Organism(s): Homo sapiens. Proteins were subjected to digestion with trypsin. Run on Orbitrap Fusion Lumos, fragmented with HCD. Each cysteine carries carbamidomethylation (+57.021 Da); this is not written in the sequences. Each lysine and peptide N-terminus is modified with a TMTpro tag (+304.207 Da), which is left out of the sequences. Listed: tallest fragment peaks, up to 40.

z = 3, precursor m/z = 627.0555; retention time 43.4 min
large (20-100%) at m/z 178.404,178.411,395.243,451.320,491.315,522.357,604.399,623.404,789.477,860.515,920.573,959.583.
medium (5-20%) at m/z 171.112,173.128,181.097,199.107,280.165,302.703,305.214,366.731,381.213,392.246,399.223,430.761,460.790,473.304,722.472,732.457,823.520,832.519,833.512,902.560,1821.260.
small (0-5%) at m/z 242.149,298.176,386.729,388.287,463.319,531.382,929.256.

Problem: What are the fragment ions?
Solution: 451.320 [y(1)], 522.357 [y(2)], 623.404 [y(3)], 722.472 [y(4)], 823.520 [y(5)], 920.573 [y(6)], 460.790 [y(6)^2+], 392.246 [b(1)], 491.315 [b(2)], 604.399 [b(3)], 732.457 [b(4)], 789.477 [b(5)], 860.515 [b(6)], 959.583 [b(7)], 902.560 [y(6)-H2O], 473.304 [b(2)-H2O], 463.319 [a(2)], 832.519 [a(6)], 171.112 [internal-AV], 181.097 [internal-PT-H2O], 199.107 [internal-PT], 242.149 [internal-LQ], 280.165 [internal-VPT-H2O], 298.176 [internal-VPT], 399.223 [internal-PTVT], 305.214 [whole tag]

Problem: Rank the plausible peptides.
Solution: SVLQGAVPTVTAK
Estimated probability: 99%

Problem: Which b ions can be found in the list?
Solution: b1, b2, b3, b4, b5, b6 and b7.